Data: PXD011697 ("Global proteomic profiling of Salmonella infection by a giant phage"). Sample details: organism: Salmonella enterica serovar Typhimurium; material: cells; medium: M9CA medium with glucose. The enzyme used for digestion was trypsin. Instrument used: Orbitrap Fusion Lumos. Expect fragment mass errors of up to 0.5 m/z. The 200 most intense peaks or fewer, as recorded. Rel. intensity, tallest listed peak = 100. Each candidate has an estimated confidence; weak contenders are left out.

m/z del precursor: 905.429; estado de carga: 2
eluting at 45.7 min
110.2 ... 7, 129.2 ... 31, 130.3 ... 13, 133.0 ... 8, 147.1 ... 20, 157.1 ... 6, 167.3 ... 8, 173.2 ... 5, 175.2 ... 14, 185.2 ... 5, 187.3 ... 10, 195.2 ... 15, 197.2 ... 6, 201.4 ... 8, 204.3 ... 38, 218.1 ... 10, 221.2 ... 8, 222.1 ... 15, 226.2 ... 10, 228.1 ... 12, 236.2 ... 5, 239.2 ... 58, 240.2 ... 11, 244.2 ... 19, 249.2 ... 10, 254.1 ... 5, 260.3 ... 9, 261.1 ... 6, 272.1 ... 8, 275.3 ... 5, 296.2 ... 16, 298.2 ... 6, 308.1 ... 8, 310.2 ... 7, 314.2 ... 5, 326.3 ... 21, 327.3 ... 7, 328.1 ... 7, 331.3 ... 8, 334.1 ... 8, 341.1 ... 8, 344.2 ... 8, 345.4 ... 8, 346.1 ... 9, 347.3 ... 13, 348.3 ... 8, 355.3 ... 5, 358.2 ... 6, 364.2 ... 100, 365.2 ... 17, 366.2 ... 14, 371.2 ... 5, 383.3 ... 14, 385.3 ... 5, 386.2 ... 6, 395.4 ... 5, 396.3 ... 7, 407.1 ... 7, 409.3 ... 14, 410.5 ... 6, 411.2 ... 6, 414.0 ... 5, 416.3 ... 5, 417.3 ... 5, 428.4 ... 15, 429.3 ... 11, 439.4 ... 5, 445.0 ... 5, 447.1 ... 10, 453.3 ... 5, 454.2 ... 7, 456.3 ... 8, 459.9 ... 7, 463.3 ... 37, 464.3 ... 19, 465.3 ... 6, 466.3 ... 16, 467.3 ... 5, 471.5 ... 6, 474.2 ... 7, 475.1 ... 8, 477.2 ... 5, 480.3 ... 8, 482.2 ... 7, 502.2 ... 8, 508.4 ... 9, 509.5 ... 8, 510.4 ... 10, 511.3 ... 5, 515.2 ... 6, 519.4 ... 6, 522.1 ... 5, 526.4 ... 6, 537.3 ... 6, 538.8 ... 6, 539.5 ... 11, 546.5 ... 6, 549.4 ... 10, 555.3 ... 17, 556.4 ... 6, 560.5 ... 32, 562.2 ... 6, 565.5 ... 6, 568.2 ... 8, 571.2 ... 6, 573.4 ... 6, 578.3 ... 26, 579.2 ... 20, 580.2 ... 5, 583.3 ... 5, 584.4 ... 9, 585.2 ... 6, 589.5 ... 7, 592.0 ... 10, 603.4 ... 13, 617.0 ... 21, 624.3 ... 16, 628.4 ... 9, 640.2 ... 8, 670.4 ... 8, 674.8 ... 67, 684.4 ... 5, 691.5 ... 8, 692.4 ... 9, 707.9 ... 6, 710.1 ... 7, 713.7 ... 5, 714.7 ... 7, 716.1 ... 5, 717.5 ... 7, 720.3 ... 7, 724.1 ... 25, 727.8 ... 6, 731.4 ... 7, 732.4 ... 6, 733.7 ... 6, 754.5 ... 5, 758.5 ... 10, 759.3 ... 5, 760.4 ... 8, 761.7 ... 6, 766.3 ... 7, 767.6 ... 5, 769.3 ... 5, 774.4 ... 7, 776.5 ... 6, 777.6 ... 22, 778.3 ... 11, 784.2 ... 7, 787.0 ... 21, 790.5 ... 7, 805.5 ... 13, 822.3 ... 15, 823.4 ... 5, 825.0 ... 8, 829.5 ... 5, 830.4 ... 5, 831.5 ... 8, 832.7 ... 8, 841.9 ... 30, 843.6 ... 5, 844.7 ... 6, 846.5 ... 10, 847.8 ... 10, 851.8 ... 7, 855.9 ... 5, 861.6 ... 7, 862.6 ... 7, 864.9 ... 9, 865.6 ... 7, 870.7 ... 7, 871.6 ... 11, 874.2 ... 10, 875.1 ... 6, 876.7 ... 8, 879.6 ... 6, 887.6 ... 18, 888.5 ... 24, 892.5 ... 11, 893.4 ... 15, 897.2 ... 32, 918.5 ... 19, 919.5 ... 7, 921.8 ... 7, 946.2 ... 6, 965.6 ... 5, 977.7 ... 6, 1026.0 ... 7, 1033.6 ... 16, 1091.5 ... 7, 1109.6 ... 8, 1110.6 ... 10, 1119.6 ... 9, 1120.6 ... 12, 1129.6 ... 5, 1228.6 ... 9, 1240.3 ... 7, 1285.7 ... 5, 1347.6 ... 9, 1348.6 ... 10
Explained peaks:
- imm(H), 110.2
- y1-H2O+, 129.2
- y1+, 147.1
- y2+, 204.3
- b2-H2O+, 221.2
- b2+, 239.2
- a3+, 298.2
- b3+, 326.3
- y3+, 364.2
- y3+ 13C, 365.2
- y4+, 463.3
- b5+, 526.4
- a6+, 555.3
- b10++, 560.5
- y5+, 578.3
- b6+, 583.3
- b12++, 674.8
- y12++, 692.4
- b7+ or y14-H2O++, 777.6
- y7+, 805.5
- b8+, 892.5
- y8+, 918.5
- y8+ 13C, 919.5
- y9+, 1033.6
- b10+, 1119.6
- b12+, 1347.6
Assignment: THSTVGH[+57.0215]DLNLDVC[+57.0215]GK (confidence 70%)